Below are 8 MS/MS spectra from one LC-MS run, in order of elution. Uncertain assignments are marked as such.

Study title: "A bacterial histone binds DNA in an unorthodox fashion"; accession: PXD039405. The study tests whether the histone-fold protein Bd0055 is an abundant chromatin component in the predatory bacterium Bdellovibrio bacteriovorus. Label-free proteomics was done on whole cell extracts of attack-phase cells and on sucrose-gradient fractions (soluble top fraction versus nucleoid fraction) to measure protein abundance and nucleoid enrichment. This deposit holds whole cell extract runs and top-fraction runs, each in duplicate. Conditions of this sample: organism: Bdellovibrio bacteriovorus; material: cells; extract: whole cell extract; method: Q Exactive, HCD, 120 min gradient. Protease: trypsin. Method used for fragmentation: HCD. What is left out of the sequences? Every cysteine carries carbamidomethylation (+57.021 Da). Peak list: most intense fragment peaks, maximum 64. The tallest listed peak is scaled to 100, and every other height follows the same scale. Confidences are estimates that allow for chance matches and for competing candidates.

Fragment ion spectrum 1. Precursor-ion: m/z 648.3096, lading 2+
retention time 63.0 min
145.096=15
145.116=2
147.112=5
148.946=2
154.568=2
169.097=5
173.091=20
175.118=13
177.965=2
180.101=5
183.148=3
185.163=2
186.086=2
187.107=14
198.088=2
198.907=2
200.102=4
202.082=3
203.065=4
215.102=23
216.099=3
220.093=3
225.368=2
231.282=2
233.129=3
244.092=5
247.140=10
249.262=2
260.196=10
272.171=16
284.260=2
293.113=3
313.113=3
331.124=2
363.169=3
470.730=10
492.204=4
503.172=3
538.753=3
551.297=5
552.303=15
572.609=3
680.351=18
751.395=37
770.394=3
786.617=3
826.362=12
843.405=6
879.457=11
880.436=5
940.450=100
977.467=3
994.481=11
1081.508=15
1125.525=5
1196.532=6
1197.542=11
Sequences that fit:
#1 VDSN(+0.98)QAQYELK [leaning, 65%]
#2 VDSNQ(+0.98)AQYELK [doubtful, 30%]
Peak identities (best match): 147.112 = y1; 187.107 = a2; 215.102 = b2; 260.196 = y2; 313.113 = int(SN(+0.98)Q-H2O); 331.124 = int(SN(+0.98)Q); 492.204 = int(AQYE); 552.303 = y4; 680.351 = y5; 751.395 = y6; 879.457 = y7; 977.467 = y8-NH3; 994.481 = y8; 1081.508 = y9; 1196.532 = y10

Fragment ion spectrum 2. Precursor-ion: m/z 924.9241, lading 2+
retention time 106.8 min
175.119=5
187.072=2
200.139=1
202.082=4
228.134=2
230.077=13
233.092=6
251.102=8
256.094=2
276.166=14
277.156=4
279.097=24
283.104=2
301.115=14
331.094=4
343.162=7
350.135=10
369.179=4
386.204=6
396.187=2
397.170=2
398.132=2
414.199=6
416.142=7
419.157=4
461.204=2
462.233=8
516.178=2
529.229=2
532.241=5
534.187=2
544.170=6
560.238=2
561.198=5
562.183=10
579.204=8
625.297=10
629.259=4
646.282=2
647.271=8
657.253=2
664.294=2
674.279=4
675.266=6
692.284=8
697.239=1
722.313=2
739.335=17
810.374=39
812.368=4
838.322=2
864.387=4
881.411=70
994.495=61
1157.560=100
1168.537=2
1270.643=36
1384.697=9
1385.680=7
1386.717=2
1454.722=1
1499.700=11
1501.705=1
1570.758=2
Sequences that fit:
#1 YDANN(+0.98)IYLAANYGETR [tentative, 55%]
#2 YDAN(+0.98)NIYLAANYGETR [tentative, 45%]
Peak identities (best match): 175.119 = y1; 187.072 = int(DA); 202.082 = int(NN(+0.98)-CO); 230.077 = int(NN(+0.98)); 251.102 = a2; 276.166 = y2; 277.156 = int(IY); 279.097 = b2; 301.115 = int(DAN); 343.162 = int(NN(+0.98)I); 350.135 = b3; 414.199 = int(ANN(+0.98)I); 416.142 = int(DANN(+0.98)); 462.233 = y4; 561.198 = b5-H2O; 562.183 = b5-NH3; 579.204 = b5; 625.297 = y5; 664.294 = a6; 674.279 = b6-H2O; 675.266 = b6-NH3; 692.284 = b6; 722.313 = y6-NH3; 739.335 = y6; 810.374 = y7; 838.322 = b7-NH3; 864.387 = y8-NH3; 881.411 = y8; 994.495 = y9; 1157.560 = y10; 1270.643 = y11; 1385.680 = y12; 1499.700 = y13; 1570.758 = y14

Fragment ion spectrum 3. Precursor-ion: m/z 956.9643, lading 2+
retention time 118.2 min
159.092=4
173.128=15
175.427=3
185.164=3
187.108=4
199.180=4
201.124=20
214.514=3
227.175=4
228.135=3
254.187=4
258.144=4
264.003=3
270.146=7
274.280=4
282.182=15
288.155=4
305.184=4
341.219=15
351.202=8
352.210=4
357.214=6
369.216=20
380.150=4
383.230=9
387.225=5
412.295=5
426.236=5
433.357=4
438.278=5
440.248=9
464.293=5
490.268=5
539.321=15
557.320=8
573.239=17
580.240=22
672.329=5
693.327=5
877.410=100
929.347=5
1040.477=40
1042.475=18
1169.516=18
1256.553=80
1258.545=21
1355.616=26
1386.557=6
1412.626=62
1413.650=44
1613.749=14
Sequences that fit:
#1 VSISLGVSEYPSLCDSAK with an M+1 precursor [fairly confident, 90%]
Peak identities: 187.108 = b2; 201.124 = y2-NH3; 258.144 = int(SLG); 282.182 = b3-H2O; 288.155 = y3-NH3; 305.184 = y3; 357.214 = int(SLGV); 369.216 = b4-H2O; 387.225 = b4; 539.321 = b6-H2O; 573.239 = int(PSLCD); 580.240 = y5; 693.327 = y6; 877.410 = y8; 1040.477 = y9; 1169.516 = y10; 1256.553 = y11; 1355.616 = y12; 1412.626 = y13

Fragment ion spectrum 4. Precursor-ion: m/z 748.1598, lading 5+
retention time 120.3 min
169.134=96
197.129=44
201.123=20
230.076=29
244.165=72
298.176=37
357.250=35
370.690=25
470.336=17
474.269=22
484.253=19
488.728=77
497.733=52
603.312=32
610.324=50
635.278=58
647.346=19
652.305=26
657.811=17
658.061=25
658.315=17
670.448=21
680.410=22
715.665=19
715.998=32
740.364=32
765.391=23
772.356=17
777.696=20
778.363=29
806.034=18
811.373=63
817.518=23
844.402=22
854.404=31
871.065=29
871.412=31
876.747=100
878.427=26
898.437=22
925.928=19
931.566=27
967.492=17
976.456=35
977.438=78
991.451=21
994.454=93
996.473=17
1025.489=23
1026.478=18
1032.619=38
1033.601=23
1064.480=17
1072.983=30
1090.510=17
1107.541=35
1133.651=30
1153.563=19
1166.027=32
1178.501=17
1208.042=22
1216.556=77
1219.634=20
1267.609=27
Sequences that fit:
#1 QESHGLINDIPVTWYADRDWANADLNHEEAVR with an M+2 precursor [confident, 99%]
Peak identities: 169.134 = int(PV-CO); 197.129 = int(PV); 201.123 = int(VT); 230.076 = int(ND); 298.176 = int(PVT); 370.690 = y6++; 474.269 = y4; 484.253 = y8++; 488.728 = b9-H2O++; 497.733 = b9++; 603.312 = y5; 635.278 = b6-NH3; 652.305 = b6; 715.665 = y18+++; 715.998 = y18+++ isotope; 740.364 = y6; 765.391 = b7; 777.696 = y19+++; 811.373 = y20+++; 844.402 = y21+++; 854.404 = y7; 876.747 = y22+++; 898.437 = y15++; 967.492 = y8; 976.456 = b9-H2O; 977.438 = b9-NH3; 991.451 = y17++; 994.454 = b9; 1064.480 = y18-NH3++; 1072.983 = y18++; 1090.510 = b10-NH3; 1107.541 = b10; 1153.563 = y10; 1166.027 = y19++; 1208.042 = y20-NH3++; 1216.556 = y20++; 1267.609 = y11

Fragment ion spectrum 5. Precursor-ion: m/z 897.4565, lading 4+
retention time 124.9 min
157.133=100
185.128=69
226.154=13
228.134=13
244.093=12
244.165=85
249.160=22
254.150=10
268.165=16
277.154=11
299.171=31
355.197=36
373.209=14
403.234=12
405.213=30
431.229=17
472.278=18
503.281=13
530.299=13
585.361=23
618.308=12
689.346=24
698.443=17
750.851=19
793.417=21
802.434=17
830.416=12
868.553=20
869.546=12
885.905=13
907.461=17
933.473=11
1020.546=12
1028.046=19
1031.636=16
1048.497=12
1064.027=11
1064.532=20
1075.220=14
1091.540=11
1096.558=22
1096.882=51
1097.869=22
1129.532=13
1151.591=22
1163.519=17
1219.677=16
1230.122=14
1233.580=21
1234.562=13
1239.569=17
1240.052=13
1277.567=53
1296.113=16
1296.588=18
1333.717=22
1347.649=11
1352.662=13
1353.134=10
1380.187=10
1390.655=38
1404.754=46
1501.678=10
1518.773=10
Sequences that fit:
#1 ALNPGLYVYHCATAPVGM(+15.99)HIANGMYGLILVEPK with an M+1 precursor [fairly confident, 90%]
Peak identities: 157.133 = a2; 185.128 = b2; 226.154 = y2-H2O; 228.134 = int(LN); 244.165 = y2; 249.160 = int(LY-CO); 254.150 = int(PVG); 268.165 = int(PGL); 277.154 = int(LY); 299.171 = b3; 355.197 = y3-H2O; 373.209 = y3; 431.229 = int(PGLY); 472.278 = y4; 530.299 = int(PGLYV); 585.361 = y5; 698.443 = y6; 868.553 = y8; 1028.046 = y19++; 1091.540 = b20++; 1096.558 = y30+++; 1219.677 = y11; 1333.717 = y12; 1404.754 = y13

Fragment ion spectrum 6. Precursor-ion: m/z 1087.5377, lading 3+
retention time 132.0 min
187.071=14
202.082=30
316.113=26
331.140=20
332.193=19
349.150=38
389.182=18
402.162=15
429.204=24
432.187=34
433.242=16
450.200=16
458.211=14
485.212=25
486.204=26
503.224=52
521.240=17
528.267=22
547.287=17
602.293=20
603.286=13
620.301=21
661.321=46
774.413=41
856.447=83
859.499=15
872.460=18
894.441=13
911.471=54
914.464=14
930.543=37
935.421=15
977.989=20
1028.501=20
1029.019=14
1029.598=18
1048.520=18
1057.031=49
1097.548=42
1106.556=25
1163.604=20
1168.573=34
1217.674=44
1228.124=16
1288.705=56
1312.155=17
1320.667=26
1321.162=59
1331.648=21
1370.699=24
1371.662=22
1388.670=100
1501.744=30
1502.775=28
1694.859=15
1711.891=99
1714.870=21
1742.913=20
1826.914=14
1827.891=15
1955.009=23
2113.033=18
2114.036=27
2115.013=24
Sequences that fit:
#1 NSFTAVGEELVGTGADPLLGYAWHINNTGQK with an M+1 precursor [confident, 99%]
Peak identities: 187.071 = int(GE); 202.082 = b2; 316.113 = int(GEE); 331.140 = b3-H2O; 332.193 = y3; 349.150 = b3; 432.187 = b4-H2O; 433.242 = y4; 450.200 = b4; 503.224 = b5-H2O; 521.240 = b5; 547.287 = y5; 602.293 = b6-H2O; 603.286 = b6-NH3; 620.301 = b6; 661.321 = y6; 774.413 = y7; 856.447 = y15++; 894.441 = y8-NH3; 911.471 = y8; 935.421 = b9; 977.989 = y18++; 1028.501 = y19++; 1048.520 = y20-NH3++; 1057.031 = y20++; 1097.548 = y9; 1106.556 = y21++; 1168.573 = y10; 1312.155 = y25-NH3++; 1320.667 = y25++; 1321.162 = y25++ isotope; 1331.648 = y11; 1371.662 = y12-NH3; 1388.670 = y12; 1501.744 = y13; 1694.859 = y15-NH3; 1711.891 = y15; 1826.914 = y16; 1955.009 = y18; 2113.033 = y20; 2114.036 = y20 isotope

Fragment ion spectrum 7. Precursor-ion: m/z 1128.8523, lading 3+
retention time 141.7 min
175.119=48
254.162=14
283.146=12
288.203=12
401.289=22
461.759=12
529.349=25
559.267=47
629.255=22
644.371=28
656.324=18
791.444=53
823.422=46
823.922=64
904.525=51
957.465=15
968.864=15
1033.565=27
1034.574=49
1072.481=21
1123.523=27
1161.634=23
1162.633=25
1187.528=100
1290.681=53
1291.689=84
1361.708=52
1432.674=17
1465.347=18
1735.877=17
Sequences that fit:
#1 RPSM(+15.99)APPGFDDPFESMDQAEQEIFDQLLR with an M+2 precursor [confident, 98%]
Peak identities: 175.119 = y1; 254.162 = b2; 288.203 = y2; 401.289 = y3; 529.349 = y4; 559.267 = b5; 629.255 = int(PPGFDD); 644.371 = y5; 656.324 = b6; 791.444 = y6; 904.525 = y7; 957.465 = b9; 1033.565 = y8; 1034.574 = y8 isotope; 1072.481 = b10; 1123.523 = b11-CH4SO; 1161.634 = y9; 1162.633 = y9 isotope; 1187.528 = b11; 1290.681 = y10; 1291.689 = y10 isotope; 1361.708 = y11

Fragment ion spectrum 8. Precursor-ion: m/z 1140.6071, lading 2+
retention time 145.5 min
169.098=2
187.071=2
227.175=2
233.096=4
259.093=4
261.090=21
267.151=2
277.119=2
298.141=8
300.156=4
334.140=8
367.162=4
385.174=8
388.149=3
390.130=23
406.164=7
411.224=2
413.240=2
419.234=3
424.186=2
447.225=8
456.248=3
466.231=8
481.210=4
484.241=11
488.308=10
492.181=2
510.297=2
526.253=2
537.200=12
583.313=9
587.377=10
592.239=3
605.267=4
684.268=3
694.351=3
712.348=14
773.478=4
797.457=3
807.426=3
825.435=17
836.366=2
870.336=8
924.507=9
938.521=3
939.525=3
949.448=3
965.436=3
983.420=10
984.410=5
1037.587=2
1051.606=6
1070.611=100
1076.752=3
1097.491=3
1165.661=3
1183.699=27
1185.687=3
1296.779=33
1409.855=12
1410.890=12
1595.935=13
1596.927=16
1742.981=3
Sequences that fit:
#1 MEEFFGEILIPAESVVELVK with an M+1 precursor [fairly confident, 90%]
Peak identities: 169.098 = int(PA); 187.071 = int(GE); 227.175 = int(IL); 233.096 = a2; 259.093 = int(EE); 261.090 = b2; 277.119 = int(EF); 298.141 = int(PAE); 300.156 = int(GEI); 334.140 = int(FGE); 385.174 = int(PAES); 388.149 = int(EEF-H2O); 390.130 = b3; 406.164 = int(EEF); 411.224 = int(IPAE); 413.240 = int(GEIL); 424.186 = int(EFF); 447.225 = int(FGEI); 481.210 = int(EFFG); 484.241 = int(PAESV); 488.308 = y4; 537.200 = b4; 583.313 = int(PAESVV); 587.377 = y5; 684.268 = b5; 773.478 = y7; 870.336 = b7; 983.420 = b8; 1070.611 = y10; 1183.699 = y11; 1296.779 = y12; 1409.855 = y13; 1595.935 = y15; 1596.927 = y15 isotope; 1742.981 = y16